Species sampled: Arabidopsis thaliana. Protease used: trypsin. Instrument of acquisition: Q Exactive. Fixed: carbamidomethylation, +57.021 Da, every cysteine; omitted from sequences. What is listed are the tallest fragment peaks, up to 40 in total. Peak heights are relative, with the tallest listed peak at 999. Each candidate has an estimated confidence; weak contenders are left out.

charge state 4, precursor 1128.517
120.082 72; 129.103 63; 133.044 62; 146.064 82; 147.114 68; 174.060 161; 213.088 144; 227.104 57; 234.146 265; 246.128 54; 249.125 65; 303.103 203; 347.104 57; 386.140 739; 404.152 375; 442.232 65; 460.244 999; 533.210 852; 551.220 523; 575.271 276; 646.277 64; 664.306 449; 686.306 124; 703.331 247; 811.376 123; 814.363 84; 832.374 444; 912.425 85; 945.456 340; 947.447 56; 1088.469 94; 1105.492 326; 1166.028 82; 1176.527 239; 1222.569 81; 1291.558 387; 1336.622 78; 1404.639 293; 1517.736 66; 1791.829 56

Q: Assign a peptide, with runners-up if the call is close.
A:
1) (+42.01)-METFLFTSESVNEGHPDKLCDQISDAILDACLEQDPESK | 99%

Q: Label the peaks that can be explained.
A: 460.244: y4+, 533.210: b4-H2O+, 386.140: b3-H2O+, 551.220: b4+, 664.306: b5+, 832.374: y7+, 1291.558: y11+, 404.152: b3+, 945.456: y8+, 1105.492: y9+, 1404.639: y12+, 575.271: y5+, 234.146: y2+, 703.331: y6+, 1176.527: y10+, 303.103: b2+, 174.060: b1+, 213.088: internal-PD, 686.306: y6-NH3+, 811.376: b6+, 1088.469: y9-NH3+, 912.425: b7+, 814.363: y7-H2O+, 146.064: a1+, 120.082: imm. F, 147.114: y1+, 1517.736: y13+, 442.232: y4-H2O+, 249.125: internal-TF, 646.277: y11++, 129.103: y1-H2O+, 133.044: imm. C(cam), 347.104: internal-DAC, 227.104: internal-PE

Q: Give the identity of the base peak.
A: At m/z 460.244: y4+, corresponding to the last 4 residues (PESK), charge 1+.

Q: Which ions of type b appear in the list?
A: b1, b2, b3, b4, b5, b6 and b7.

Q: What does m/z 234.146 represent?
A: The peak at m/z 234.146 is the ion y2+, which here means the last 2 residues (SK), charge 1+.